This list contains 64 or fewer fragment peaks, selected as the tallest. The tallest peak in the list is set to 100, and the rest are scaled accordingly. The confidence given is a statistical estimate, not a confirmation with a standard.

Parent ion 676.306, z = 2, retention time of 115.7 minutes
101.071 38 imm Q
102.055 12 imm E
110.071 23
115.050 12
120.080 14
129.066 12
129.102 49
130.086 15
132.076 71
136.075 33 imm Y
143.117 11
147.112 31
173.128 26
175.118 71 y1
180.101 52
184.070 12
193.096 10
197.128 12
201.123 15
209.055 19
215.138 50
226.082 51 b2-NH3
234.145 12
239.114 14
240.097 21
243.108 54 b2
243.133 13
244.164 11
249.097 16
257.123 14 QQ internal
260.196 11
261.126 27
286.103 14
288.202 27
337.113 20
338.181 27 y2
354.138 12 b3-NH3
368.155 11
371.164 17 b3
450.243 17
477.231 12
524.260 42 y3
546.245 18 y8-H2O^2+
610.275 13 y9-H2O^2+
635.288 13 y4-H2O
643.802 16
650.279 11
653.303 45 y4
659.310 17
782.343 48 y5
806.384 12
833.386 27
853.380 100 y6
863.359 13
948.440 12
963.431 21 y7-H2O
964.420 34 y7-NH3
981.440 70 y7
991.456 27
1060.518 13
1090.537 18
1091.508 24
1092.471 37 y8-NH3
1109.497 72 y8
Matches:
#1 NQQQAEEWYR	0.99
Modified residues: none
Theoretical neutral mass: 1350.5953 Da
Share of listed intensity explained: 50%
Bonds covered: 8 of 9
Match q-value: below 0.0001
Organism: Danio rerio
Neutral mass: 1350.597 Da

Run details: The sample was sourced from Danio rerio. Sample conditions: material: whole brain homogenate. For digestion, trypsin was used. Tandem mass spectra were obtained on Q Exactive.